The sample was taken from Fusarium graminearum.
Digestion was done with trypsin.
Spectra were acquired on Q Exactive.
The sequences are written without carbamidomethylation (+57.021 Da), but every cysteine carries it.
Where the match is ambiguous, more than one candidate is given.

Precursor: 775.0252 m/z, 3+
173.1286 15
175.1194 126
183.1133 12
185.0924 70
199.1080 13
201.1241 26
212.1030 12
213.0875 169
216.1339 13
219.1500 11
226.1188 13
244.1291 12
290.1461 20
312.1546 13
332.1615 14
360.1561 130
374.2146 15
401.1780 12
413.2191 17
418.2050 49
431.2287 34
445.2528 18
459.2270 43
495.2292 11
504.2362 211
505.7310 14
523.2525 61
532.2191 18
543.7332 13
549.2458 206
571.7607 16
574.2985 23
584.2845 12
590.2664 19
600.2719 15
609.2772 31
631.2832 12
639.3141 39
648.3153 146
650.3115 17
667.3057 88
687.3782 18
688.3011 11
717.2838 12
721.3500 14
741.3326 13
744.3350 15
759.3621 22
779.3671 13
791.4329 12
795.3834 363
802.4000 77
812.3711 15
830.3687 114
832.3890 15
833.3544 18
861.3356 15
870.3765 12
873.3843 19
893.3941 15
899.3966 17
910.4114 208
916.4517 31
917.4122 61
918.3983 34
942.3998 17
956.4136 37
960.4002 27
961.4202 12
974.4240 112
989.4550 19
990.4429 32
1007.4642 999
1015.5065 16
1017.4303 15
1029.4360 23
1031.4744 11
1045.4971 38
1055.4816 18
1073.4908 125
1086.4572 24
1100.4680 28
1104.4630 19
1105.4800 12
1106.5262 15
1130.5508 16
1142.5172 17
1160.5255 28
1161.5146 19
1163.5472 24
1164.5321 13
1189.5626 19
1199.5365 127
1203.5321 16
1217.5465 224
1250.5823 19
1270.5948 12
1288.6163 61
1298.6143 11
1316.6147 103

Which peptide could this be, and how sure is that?
LSEEAHYSGVSGVPDFVMQDR
Match confidence: very high, 99%
Not ruled out: none

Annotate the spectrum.
173.1286 a2
175.1194 y1
183.1133 b2-H2O
185.0924 int. PD-CO
201.1241 b2
213.0875 int. PD
226.1188 int. SGV-H2O
244.1291 int. SGV
290.1461 y2
312.1546 b3-H2O
360.1561 int. PDF
401.1780 y3-NH3
418.2050 y3
459.2270 int. VPDF
495.2292 y8-H2O 2+
504.2362 y8 2+
532.2191 y4-NH3
549.2458 y4
571.7607 b11-H2O 2+
590.2664 int. PDFVM
600.2719 b12-H2O 2+
609.2772 b12 2+
631.2832 y5-NH3
639.3141 a6
648.3153 y5
667.3057 b6
795.3834 y6
830.3687 b7
899.3966 b8-H2O
910.4114 y7
956.4136 b9-H2O
974.4240 b9
989.4550 y8-H2O
990.4429 y8-NH3
1007.4642 y8
1045.4971 a10
1055.4816 b10-H2O
1073.4908 b10
1106.5262 y9
1142.5172 b11-H2O
1160.5255 b11
1163.5472 y10
1199.5365 b12-H2O
1217.5465 b12
1250.5823 y11
1288.6163 a13
1298.6143 b13-H2O
1316.6147 b13